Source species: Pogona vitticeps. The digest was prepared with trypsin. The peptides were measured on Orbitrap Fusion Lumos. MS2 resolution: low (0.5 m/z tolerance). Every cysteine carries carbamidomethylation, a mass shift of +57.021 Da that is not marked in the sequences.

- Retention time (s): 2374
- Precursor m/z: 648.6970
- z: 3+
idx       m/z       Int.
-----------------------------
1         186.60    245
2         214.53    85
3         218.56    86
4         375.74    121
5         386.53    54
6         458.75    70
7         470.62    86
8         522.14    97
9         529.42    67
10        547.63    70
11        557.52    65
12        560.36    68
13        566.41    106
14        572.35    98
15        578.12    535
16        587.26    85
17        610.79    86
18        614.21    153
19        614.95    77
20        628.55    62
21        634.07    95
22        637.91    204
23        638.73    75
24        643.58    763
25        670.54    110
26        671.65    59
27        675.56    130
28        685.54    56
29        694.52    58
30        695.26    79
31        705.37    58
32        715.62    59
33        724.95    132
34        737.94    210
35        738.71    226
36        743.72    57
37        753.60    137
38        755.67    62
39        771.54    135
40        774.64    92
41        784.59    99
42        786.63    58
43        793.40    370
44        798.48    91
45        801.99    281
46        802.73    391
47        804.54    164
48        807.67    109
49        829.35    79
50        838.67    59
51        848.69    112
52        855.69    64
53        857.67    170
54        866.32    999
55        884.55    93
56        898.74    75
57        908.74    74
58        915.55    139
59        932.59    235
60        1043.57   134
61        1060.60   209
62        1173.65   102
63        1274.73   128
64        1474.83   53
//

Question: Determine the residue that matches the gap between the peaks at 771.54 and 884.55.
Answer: Taking the difference yields 113.01, in agreement with leucine or isoleucine (L/I), residue mass 113.08.

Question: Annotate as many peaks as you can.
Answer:
y6 675.56
y7 +E 804.54
y8 +Q 932.59
y9 +Q 1060.60
y10 +L 1173.65
y10++ 587.26
y11 +T 1274.73
y11++ 637.91
y12++ +I 694.52
y13 +S 1474.83
y13++ 737.94
y14++ +Q 801.99
y15++ +K 866.32
y15+++ 578.12
y16+++ +V 610.79
b5 557.52
b6 +I 670.54
b7 +T 771.54
b8 +L 884.55
b14++ 807.67
y7-H2O 786.63
y9-NH3 1043.57
y12-H2O++ 685.54
b7-H2O 753.60
b14-H2O++ 798.48
y16++ or y8-NH3 915.55
b6 13C 671.65

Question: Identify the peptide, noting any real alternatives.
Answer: NVKQSITLQQEKESIAK
Confidence: high